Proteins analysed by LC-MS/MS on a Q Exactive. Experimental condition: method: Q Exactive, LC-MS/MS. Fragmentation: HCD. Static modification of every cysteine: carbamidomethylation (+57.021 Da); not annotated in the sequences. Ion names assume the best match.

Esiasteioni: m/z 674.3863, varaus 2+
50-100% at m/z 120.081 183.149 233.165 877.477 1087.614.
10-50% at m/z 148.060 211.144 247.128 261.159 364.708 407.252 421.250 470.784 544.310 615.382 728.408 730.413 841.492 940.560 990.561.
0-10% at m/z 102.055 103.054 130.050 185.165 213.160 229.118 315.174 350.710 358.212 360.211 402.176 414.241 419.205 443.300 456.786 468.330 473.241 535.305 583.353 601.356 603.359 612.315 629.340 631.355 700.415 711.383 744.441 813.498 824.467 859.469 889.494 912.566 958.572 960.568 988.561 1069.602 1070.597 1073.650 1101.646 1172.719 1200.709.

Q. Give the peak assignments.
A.
  102.055 imm(E)
  120.081 imm(F)
  130.050 y1-H2O+
  148.060 y1+
  183.149 int LP-CO
  185.165 int VL-CO
  211.144 int LP
  213.160 int VL
  229.118 y2-H2O+
  233.165 a2+
  247.128 y2+
  261.159 b2+
  358.212 b3+
  360.211 y3+
  419.205 int FDR
  468.330 int RVLV
  473.241 int PLFD
  535.305 y9-H2O++
  544.310 y9++
  615.382 y5+
  629.340 int PLFDR
  728.408 int PLFDRV
  730.413 y6+
  859.469 y7-H2O+
  877.477 y7+
  889.494 b7+
  960.568 a8+
  988.561 b8+
  990.561 y8+
  1069.602 y9-H2O+
  1070.597 y9-NH3+
  1073.650 a9+
  1087.614 y9+
  1101.646 b9+
  1172.719 a10+
  1200.709 b10+

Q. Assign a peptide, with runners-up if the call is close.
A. {"FLPLFDRVLVE": "near certain"}

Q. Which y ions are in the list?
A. y1, y2, y3, y5, y6, y7, y8 and y9.